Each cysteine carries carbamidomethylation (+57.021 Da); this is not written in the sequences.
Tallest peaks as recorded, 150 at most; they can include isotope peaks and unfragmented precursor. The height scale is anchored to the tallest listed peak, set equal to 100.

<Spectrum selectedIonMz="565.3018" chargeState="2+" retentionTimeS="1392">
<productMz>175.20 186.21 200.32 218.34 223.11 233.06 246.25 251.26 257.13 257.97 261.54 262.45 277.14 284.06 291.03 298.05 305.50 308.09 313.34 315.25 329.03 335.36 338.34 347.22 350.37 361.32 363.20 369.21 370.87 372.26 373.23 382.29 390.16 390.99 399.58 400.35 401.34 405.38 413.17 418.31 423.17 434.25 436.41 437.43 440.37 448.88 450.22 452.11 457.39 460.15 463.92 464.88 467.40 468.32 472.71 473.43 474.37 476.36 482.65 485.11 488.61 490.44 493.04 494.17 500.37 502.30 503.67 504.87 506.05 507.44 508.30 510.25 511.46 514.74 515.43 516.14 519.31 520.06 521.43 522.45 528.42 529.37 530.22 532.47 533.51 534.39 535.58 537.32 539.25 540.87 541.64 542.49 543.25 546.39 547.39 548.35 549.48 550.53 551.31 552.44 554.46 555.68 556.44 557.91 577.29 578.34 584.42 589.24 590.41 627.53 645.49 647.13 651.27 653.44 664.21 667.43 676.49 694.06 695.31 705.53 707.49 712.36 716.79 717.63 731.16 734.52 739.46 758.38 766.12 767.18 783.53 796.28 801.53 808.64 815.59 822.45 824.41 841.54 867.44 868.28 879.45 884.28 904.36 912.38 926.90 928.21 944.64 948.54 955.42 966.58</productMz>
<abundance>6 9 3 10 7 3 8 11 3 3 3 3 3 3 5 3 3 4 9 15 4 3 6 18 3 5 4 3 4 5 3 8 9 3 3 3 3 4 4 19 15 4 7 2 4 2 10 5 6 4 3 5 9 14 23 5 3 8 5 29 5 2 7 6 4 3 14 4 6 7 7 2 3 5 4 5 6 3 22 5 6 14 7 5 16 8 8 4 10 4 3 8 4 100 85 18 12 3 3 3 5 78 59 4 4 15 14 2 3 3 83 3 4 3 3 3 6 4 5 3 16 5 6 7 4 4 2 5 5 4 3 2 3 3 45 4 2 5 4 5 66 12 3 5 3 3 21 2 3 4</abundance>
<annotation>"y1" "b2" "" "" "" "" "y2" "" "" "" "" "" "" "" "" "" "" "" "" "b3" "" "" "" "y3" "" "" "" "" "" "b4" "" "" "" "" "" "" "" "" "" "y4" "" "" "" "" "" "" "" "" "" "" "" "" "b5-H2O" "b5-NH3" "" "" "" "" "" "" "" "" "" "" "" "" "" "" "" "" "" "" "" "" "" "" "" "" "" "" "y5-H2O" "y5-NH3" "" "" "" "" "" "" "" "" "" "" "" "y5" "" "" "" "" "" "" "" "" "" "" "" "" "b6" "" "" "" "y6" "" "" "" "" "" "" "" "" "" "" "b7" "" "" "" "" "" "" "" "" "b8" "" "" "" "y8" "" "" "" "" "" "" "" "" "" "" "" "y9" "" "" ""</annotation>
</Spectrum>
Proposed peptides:
  NAEGLVQATAR - 99%
PTMs: none | Monoisotopic mass: 1128.5887 Da | Precursor error: +0.3 ppm | Bond coverage: 9 of 10 | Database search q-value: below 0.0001 | Neutral mass: 1128.589 Da | Residues the ladder does not order: N1-A2

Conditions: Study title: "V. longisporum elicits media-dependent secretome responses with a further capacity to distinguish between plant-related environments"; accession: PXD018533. Origin (species): Verticillium longisporum. Sample conditions: strain: Vl43; material: culture supernatant (exoproteome); medium: simulated xylem medium; time: 4 days in test medium after 4 days pre-culture. Enzyme used for proteolysis: trypsin. The spectra come from LTQ Orbitrap Velos, and fragmentation was by CID. Fragment tolerance: 0.5 m/z.